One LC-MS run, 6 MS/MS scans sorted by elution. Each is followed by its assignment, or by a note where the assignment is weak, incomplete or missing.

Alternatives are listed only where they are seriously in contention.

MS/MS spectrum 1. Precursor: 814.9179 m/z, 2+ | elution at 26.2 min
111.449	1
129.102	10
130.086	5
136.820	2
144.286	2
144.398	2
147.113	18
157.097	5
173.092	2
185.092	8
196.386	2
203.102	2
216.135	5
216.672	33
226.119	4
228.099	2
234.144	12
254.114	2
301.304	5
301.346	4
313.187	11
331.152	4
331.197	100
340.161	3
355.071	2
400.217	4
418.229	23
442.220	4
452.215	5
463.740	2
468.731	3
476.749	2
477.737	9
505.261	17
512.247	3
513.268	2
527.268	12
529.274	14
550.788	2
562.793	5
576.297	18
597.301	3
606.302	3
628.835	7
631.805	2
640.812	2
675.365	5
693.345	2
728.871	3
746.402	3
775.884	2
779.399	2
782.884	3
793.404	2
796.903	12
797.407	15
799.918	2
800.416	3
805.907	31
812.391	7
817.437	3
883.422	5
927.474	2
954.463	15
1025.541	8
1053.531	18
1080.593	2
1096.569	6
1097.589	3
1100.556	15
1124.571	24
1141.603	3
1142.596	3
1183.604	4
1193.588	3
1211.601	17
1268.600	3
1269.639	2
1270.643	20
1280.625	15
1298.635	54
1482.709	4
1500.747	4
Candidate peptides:
1. ATAERPGEAAVASSPSK - 0.99
Modifications: none
Molecular formula: C67H113N21O26
Explained intensity: 81%
Bonds covered: 14 of 16
Species: Mus musculus
Residues the ladder does not order: P6-E8
Fragment ions: 129.10 -> y1-H2O, 130.09 -> y1-NH3, 147.11 -> y1, 157.10 -> int. SP-CO, 173.09 -> b2, 185.09 -> int. SP, 216.14 -> a3, 226.12 -> b3-H2O, 234.14 -> y2, 313.19 -> y3-H2O, 331.20 -> y3, 400.22 -> y4-H2O, 418.23 -> y4, 442.22 -> b9++, 468.73 -> b10-H2O++, 477.74 -> b10++, 505.26 -> y5, 512.25 -> b5-NH3, 527.27 -> b11++, 529.27 -> b5, 550.79 -> y12++, 562.79 -> b12++, 576.30 -> y6, 597.30 -> b13-H2O++, 606.30 -> b13++, 628.84 -> y13++, 640.81 -> b14-H2O++, 675.37 -> y7, 693.35 -> y14++, 728.87 -> y15++, 746.40 -> y8, 779.40 -> y16++, 800.42 -> y9-NH3, 805.91 -> p-H2O++, 812.39 -> b8, 817.44 -> y9, 883.42 -> b9, 954.46 -> b10, 1025.54 -> a11, 1053.53 -> b11, 1096.57 -> a12, 1100.56 -> y12, 1124.57 -> b12, 1183.60 -> a13, 1193.59 -> b13-H2O, 1211.60 -> b13, 1270.64 -> a14, 1280.63 -> b14-H2O, 1298.64 -> b14, 1482.71 -> b16

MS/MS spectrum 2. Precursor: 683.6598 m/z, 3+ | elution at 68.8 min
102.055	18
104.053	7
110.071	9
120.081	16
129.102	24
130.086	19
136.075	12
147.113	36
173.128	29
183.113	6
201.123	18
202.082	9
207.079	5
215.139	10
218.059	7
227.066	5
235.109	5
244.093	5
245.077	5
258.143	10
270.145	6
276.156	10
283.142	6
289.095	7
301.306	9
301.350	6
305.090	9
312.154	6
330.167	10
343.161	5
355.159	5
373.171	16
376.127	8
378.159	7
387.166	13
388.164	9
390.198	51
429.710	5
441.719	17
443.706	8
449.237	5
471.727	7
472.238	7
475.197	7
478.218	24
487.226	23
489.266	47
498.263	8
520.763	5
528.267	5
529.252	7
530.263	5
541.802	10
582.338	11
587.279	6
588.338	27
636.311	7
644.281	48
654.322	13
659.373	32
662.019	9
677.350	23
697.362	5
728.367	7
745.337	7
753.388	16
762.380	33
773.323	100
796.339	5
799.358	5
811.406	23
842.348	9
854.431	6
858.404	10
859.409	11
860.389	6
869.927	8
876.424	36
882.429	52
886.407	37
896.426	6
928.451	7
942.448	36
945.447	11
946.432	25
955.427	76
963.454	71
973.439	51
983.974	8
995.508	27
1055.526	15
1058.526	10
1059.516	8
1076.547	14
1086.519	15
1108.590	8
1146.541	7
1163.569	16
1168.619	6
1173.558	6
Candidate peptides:
1. ARCPTDELSLSNCAVVNEK - 0.99
Modifications: none
Molecular formula: C83H141N25O31S2
Explained intensity: 69%
Bonds covered: 14 of 18
Species: Mus musculus
Residues the ladder does not order: A1-T5
Fragment ions: 102.06 -> immonium E, 129.10 -> y1-H2O, 130.09 -> y1-NH3, 147.11 -> y1, 173.13 -> int. LS-CO, 183.11 -> int. LS-H2O, 201.12 -> int. LS, 202.08 -> int. SN, 218.06 -> int. NC, 227.07 -> int. DE-H2O, 244.09 -> int. NE, 245.08 -> int. DE, 258.14 -> y2-H2O, 276.16 -> y2, 289.10 -> int. NCA, 305.09 -> int. SNC, 312.15 -> int. ELS-H2O, 330.17 -> int. ELS, 343.16 -> int. VNE, 373.17 -> y3-NH3, 376.13 -> int. SNCA, 378.16 -> b7-H2O++, 387.17 -> b7++, 388.16 -> int. NCAV, 390.20 -> y3, 429.71 -> y8-H2O++, 443.71 -> b8++, 472.24 -> y4-NH3, 478.22 -> b9-H2O++, 487.23 -> b9++, 489.27 -> y4, 529.25 -> b5, 530.26 -> y10-NH3++, 587.28 -> b11++, 588.34 -> y5, 644.28 -> b6, 659.37 -> y6, 762.38 -> y7, 773.32 -> b7, 858.40 -> y8-H2O, 876.42 -> y8, 886.41 -> b8, 945.45 -> y9-H2O, 946.43 -> y9-NH3, 955.43 -> b9-H2O, 963.45 -> y9, 973.44 -> b9, 1058.53 -> y10-H2O, 1059.52 -> y10-NH3, 1076.55 -> y10, 1086.52 -> b10, 1146.54 -> y11-NH3, 1163.57 -> y11, 1173.56 -> b11

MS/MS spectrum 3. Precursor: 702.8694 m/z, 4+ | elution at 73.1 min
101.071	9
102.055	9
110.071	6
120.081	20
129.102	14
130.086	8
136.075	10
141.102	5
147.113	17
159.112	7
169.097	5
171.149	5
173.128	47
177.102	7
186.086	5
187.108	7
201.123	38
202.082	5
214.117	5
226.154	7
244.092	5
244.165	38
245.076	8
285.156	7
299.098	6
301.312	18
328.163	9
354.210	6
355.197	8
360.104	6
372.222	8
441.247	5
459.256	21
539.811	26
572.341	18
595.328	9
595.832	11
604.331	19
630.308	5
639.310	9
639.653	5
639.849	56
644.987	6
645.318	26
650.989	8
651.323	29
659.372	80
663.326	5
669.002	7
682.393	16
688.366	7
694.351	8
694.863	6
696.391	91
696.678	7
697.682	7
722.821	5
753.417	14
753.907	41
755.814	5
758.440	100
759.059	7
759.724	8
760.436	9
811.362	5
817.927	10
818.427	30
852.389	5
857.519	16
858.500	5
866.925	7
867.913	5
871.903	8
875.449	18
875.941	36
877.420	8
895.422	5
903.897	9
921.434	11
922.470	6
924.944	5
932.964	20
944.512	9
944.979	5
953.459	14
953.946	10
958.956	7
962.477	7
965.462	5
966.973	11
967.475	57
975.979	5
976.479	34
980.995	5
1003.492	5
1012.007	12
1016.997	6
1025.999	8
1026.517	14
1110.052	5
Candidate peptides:
1. NRPNRLIVDEAIN[Deamidated]EDNSVVSLSQPK - 0.90
2. NRPNRLIVDEAINEDN[Deamidated]SVVSLSQPK - 0.05
Modifications: deamidation on N13
Molecular formula: C118H198N36O43
Explained intensity: 66%
Bonds covered: 16 of 24
Species: Mus musculus
Residues the ladder does not order: N1-D9
Fragment ions for the leading candidate: 101.07 -> immonium Q, 102.06 -> immonium E, 129.10 -> y1-H2O, 130.09 -> y1-NH3, 147.11 -> y1, 159.11 -> int. SV-CO, 169.10 -> int. SV-H2O, 173.13 -> int. SL-CO, 187.11 -> int. SV, 201.12 -> int. SL, 202.08 -> int. NS, 226.15 -> y2-H2O, 244.17 -> y2, 245.08 -> int. DE, 355.20 -> y3-NH3, 360.10 -> int. N[Deamidated]ED, 372.22 -> y3, 441.25 -> y4-H2O, 459.26 -> y4, 539.81 -> b9++, 572.34 -> y5, 595.33 -> b10-H2O++, 595.83 -> b10-H2O++ iso1, 604.33 -> b10++, 639.85 -> b11++, 651.32 -> b17+++, 659.37 -> y6, 696.39 -> b12++, 753.91 -> b13++, 758.44 -> y7, 818.43 -> b14++, 857.52 -> y8, 866.93 -> b15-H2O++, 875.94 -> b15++, 932.96 -> b16++, 967.48 -> b17-H2O++, 976.48 -> b17++, 1017.00 -> b18-H2O++, 1110.05 -> b20-H2O++

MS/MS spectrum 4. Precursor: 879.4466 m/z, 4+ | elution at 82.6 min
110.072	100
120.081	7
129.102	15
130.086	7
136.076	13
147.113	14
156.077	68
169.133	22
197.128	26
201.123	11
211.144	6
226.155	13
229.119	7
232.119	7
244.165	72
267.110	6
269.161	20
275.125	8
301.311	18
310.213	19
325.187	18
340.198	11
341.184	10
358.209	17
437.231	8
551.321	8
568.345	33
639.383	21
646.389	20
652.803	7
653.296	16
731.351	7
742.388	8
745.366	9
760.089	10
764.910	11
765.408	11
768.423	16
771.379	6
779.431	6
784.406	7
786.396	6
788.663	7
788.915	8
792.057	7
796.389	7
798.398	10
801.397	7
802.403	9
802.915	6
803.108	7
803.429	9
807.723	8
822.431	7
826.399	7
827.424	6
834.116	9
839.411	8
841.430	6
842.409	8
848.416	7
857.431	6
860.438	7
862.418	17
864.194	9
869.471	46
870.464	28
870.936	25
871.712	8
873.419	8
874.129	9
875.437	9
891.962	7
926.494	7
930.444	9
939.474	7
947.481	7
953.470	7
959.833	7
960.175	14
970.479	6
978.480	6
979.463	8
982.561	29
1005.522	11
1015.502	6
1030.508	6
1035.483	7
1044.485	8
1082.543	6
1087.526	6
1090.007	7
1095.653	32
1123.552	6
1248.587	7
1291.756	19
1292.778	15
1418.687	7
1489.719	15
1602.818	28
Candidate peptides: unassigned

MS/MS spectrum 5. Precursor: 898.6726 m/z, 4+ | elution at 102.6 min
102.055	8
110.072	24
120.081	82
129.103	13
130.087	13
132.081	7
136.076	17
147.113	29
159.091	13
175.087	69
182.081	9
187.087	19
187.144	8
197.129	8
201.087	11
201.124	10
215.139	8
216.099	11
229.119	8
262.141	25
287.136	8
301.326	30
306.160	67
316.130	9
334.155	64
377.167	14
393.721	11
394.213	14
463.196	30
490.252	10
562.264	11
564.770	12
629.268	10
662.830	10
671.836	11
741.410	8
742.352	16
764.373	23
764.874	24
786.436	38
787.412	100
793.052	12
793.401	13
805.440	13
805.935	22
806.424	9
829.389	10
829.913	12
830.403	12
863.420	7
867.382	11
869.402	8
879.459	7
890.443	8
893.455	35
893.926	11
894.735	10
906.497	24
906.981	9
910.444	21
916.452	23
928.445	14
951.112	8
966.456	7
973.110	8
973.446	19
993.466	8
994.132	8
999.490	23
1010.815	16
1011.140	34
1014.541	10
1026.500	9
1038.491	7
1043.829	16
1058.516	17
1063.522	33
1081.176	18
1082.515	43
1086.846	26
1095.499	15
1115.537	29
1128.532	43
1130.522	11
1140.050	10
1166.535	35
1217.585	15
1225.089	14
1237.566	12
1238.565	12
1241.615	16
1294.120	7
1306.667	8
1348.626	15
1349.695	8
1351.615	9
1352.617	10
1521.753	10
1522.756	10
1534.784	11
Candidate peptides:
1. FWEVISDEHGIDPTGSYHGDSDLQLERINVY - 0.90
Modifications: none
Molecular formula: C160H231N41O54
Explained intensity: 30%
Bonds covered: 12 of 30
Residues the ladder does not order: F1-W2, S6-H9, G10-I11, P13-Y17, G19-D20, S21-Q24, L25-V30
Fragment ions: 102.06 -> immonium E, 110.07 -> immonium H, 120.08 -> immonium F, 136.08 -> immonium Y, 159.09 -> immonium W, 182.08 -> y1, 306.16 -> a2, 334.16 -> b2, 463.20 -> b3, 562.26 -> b4, 829.91 -> y14++, 906.50 -> y7, 973.11 -> y26+++, 973.45 -> y26+++ iso1, 1010.82 -> y27+++, 1043.83 -> y28+++, 1082.52 -> y19++, 1086.85 -> y29+++, 1140.05 -> y20++, 1225.09 -> y22++, 1349.70 -> y11, 1521.75 -> y13, 1522.76 -> y13 iso1

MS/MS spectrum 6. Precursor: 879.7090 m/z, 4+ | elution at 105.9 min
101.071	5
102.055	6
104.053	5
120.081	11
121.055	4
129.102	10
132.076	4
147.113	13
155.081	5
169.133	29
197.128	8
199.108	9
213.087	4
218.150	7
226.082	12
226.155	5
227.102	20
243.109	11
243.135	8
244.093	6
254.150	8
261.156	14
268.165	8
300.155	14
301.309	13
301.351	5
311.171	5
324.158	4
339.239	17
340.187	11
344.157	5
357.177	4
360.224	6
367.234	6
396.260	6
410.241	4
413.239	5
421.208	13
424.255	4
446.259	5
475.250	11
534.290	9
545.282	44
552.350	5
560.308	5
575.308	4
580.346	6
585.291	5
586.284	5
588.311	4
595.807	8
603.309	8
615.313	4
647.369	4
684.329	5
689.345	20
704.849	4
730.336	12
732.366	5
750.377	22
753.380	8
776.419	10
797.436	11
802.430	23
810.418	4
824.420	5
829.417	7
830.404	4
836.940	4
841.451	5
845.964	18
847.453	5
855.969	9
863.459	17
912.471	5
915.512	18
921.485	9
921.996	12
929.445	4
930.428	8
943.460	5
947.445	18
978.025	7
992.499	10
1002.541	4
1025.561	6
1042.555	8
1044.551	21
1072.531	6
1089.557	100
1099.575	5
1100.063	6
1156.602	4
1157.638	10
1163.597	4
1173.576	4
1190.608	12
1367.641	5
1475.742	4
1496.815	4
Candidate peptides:
1. LGPVGGVFNLAMVLRDAMLENQTPELFQDVNK - 0.99
Modifications: none
Molecular formula: C156H251N41O47S2
Explained intensity: 62%
Bonds covered: 20 of 31
Species: Mus musculus
Residues the ladder does not order: L1-P3, G6-V7, F8-N9, L10-A17
Fragment ions: 101.07 -> immonium Q, 102.06 -> immonium E, 104.05 -> immonium M, 120.08 -> immonium F, 129.10 -> y1-H2O, 147.11 -> y1, 155.08 -> int. GP, 169.13 -> int. PV-CO, 197.13 -> int. PV, 199.11 -> int. TP, 226.08 -> int. EN-H2O, 227.10 -> int. PE, 243.11 -> int. NQ, 243.14 -> int. LE, 244.09 -> int. EN, 254.15 -> int. GPV, 261.16 -> y2, 268.17 -> b3, 311.17 -> int. GPVG, 339.24 -> a4, 340.19 -> int. PEL, 344.16 -> int. NQT, 357.18 -> int. LEN, 360.22 -> y3, 367.23 -> b4, 396.26 -> a5, 410.24 -> int. PVGGV, 424.26 -> b5, 475.25 -> y4, 545.28 -> y9++, 552.35 -> a7, 580.35 -> b7, 585.29 -> y5-H2O, 586.28 -> y5-NH3, 595.81 -> y10++, 603.31 -> y5, 615.31 -> int. PELFQ, 730.34 -> int. PELFQD, 732.37 -> y6-H2O, 750.38 -> y6, 824.42 -> b9-NH3, 841.45 -> b9, 847.45 -> b17-NH3++, 855.97 -> b17++, 863.46 -> y7, 921.49 -> b18++, 978.03 -> b19++, 992.50 -> y8, 1042.56 -> b20++, 1072.53 -> y9-NH3, 1089.56 -> y9, 1099.58 -> b21++, 1163.60 -> b22++, 1173.58 -> y10-NH3, 1190.61 -> y10

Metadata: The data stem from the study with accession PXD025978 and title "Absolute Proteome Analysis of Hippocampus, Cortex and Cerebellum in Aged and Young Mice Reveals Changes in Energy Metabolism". Sample species: Mus musculus. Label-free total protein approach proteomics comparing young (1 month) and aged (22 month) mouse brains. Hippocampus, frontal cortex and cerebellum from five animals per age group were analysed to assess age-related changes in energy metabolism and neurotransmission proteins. Sample details: strain: C57BL/10J; extract: SDS lysate, MED FASP LysC and trypsin digest. Proteins were proteolysed with trypsin. Tandem mass spectra were obtained on Q Exactive HF by means of HCD fragmentation.